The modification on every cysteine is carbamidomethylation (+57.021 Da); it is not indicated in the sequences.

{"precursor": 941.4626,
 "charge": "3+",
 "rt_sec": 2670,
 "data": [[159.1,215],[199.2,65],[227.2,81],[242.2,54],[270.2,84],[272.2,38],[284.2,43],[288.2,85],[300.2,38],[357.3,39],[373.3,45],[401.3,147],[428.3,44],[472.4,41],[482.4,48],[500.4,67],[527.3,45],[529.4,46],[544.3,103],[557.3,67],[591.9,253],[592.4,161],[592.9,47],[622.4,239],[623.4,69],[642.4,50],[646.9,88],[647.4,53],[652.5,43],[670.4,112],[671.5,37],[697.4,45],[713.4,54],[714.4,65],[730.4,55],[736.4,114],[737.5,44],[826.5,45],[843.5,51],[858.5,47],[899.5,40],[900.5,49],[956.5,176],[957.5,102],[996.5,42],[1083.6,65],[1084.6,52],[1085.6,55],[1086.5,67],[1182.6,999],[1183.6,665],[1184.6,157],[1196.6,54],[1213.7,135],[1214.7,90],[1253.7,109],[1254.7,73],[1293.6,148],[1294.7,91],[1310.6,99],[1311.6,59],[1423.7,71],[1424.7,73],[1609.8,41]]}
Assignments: y11 1182.6 | y11 13C 1183.6 | y11^2 591.9 | y6 622.4 | y9 956.5 | y12-NH3 1293.6 | b4 401.3 | b12 1213.7 | y7 736.4 | b7 670.4 | y9 13C 957.5 | y12 1310.6 | y12-NH3 13C 1294.7 | b12 13C 1214.7 | b3 288.2 | b3-H2O 270.2 | y13 13C 1424.7 | y13 1423.7 | y6 13C 623.4 | b5 500.4 | b6 557.3 | b11-NH3 1083.6 | y12 13C 1311.6 | y10 1085.6 | b12-NH3 1196.6 | b11-NH3 13C 1084.6 | a9 843.5 | a7 642.4 | b5-H2O 482.4 | a6 529.4 | a4 373.3 | y7 13C 737.5 | b7-H2O 652.5 | y14 1609.8 | a5 472.4 | y8 899.5 | b7 13C 671.5
ID: ASELVGISNDNLWLQPEGYNPSGSFK [0.99]
Modifications: none
Monoisotopic mass: 2821.3559 Da
Error: +3.6 ppm
Explained intensity: 71%
Cleavages seen: 14 of 25
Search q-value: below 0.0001
Species: Nitrosopumilus maritimus

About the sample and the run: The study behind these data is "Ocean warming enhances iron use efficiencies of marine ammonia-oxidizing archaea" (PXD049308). Organism: Nitrosopumilus maritimus SCM1. Sample details: strain: SCM1; material: whole cells; medium: trace metal clean medium with 1 mM ammonia. Proteins were subjected to digestion with trypsin. The mass spectrometer was Orbitrap Fusion. Fragment tolerance: 0.5 m/z.